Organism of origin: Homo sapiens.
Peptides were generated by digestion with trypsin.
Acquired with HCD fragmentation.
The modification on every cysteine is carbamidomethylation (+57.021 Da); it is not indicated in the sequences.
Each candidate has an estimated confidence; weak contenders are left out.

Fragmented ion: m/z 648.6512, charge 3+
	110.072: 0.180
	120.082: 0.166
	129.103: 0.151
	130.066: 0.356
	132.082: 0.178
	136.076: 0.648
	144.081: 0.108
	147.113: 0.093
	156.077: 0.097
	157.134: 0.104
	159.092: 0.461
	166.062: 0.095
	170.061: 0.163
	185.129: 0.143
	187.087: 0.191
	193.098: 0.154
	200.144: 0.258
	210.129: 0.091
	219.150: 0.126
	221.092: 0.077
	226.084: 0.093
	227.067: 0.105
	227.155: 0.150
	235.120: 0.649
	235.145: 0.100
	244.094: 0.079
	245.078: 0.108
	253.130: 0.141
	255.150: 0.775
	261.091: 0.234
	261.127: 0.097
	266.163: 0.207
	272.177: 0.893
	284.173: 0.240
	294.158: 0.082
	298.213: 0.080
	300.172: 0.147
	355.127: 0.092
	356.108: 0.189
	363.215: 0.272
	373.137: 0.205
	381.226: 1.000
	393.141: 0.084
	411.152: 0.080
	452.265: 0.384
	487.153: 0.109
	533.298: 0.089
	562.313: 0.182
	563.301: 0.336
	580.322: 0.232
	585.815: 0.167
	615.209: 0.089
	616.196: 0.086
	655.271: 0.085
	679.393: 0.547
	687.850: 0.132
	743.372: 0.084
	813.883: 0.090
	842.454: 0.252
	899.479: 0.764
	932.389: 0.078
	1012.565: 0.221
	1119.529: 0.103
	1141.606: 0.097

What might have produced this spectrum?
WIQDEMELGYVQAPHK - 99%

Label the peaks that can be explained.
110.072 is imm(H), 129.103 is y1-H2O+, 136.076 is imm(Y), 147.113 is y1+, 159.092 is imm(W), 193.098 is int GY-CO, 221.092 is int GY, 227.067 is int DE-H2O, 235.120 is int PH, 244.094 is int QD, 245.078 is int DE, 261.091 is int EM, 266.163 is y2-H2O+, 272.177 is a2+, 284.173 is y2+, 300.172 is b2+, 355.127 is int QDE-H2O, 363.215 is y3-H2O+, 373.137 is int QDE, 381.226 is y3+, 452.265 is y4+, 563.301 is y5-NH3+, 580.322 is y5+, 655.271 is b5-NH3+, 679.393 is y6+, 813.883 is y14-H2O++, 842.454 is y7+, 899.479 is y8+, 932.389 is b7+, 1012.565 is y9+, 1141.606 is y10+

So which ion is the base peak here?
m/z 381.226 = y3+; the last 3 residues (PHK), charge 1+.

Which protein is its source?
Protein-arginine deiminase type-3 (PADI3, Q9ULW8), residues 347 to 362.

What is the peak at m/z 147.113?
m/z 147.113 is due to y1+, that is, the last residue (K), charge 1+.

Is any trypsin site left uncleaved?
Zero missed sites.